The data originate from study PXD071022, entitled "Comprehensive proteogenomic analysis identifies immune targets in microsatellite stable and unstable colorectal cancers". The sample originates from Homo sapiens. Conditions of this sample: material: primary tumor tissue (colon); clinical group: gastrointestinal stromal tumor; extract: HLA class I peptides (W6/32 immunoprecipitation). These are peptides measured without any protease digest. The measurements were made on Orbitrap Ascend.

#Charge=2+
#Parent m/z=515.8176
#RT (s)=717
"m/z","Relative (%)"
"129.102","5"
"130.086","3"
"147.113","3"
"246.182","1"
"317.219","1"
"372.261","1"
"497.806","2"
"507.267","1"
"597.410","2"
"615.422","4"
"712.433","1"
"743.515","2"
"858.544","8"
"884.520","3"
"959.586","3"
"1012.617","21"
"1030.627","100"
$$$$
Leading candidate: ATDKGKLAVK
How sure: near certain
Close rivals: none found
Modified residues: none; Elemental formula: C45H83N13O14; Mass error: +2.3 ppm; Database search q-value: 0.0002; Organism: Homo sapiens; Measured neutral mass: 1029.621 Da
Peak identities:
129.102  y1-H2O
130.086  y1-NH3
147.113  y1
246.182  y2
317.219  y3
372.261  y7 2+
615.422  y6
743.515  y7
858.544  y8
884.520  b9
959.586  y9
1030.627  prec